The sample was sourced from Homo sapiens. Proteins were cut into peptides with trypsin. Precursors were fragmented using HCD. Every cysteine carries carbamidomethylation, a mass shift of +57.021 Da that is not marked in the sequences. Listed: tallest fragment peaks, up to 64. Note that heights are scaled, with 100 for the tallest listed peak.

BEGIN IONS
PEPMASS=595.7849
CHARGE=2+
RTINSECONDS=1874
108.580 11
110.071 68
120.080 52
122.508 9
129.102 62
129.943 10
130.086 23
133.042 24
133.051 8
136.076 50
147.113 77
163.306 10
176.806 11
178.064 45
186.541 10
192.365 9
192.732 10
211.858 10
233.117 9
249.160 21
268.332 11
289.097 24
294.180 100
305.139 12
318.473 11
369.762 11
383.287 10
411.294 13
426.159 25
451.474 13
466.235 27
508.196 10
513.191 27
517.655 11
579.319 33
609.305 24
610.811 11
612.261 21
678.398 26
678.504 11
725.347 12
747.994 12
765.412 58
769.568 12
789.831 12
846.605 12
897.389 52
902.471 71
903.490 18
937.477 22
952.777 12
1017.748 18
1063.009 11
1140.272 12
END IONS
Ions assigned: 110.071 (imm. H); 120.080 (imm. F); 129.102 (y1-18); 130.086 (y1-17); 133.042 (a1); 147.113 (y1); 289.097 (b2); 294.180 (y2); 426.159 (b3); 466.235 (y4); 513.191 (b4); 579.319 (y5); 612.261 (b5); 678.398 (y6); 725.347 (b6); 765.412 (y7); 897.389 (b8); 902.471 (y8)
Proposed sequence: CQHSVLGDFK
Est. probability: 0.99
PTMs: only the fixed ones
Calculated mass: 1189.5550 Da
Precursor mass error: +0.2 ppm
Explained intensity: 60%
Backbone bonds with an ion: 7 of 9
Source protein: Glycine N-methyltransferase (GNMT, Q14749)
Protein's organism: Homo sapiens
Stretches of unproven order: C1-Q2, G7-D8